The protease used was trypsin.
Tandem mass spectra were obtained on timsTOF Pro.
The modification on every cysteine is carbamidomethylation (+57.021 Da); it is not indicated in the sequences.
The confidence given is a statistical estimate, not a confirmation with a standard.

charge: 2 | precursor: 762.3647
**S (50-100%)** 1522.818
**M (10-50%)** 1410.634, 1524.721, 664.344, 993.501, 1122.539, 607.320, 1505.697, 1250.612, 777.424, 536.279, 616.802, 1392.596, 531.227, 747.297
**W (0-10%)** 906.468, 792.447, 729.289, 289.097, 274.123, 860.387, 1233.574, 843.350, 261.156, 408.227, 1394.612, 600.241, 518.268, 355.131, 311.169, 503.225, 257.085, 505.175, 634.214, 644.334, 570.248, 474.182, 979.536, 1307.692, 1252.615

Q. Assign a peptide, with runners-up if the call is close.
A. ICQESEIGAQFGGK
Estimated confidence: 99%
Close rivals: nothing close

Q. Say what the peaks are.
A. y13 1410.63 | y7 664.34 | y10 993.50 | y11 1122.54 | y6 607.32 | y12 1250.61 | y8 777.42 | y5 536.28 | y12-H2O++ 616.80 | b4 531.23 | b6 747.30 | y9 906.47 | b6-H2O 729.29 | int(CQ) 289.10 | b2 274.12 | b7 860.39 | y12-NH3 1233.57 | b7-NH3 843.35 | y3 261.16 | y4 408.23 | b5-H2O 600.24 | a4 503.23 | int(CQES) 505.18 | int(QESE) 474.18

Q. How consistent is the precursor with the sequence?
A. The m/z calculates to 762.3616, so the error is +4.1 ppm.

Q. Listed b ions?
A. b2, b4, b6 and b7.

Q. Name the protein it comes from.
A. Fumarate hydratase class I (BKM63_05585, A0A1J7BUG3), residues 277 to 290 (not unique: other genes encoding it, 1).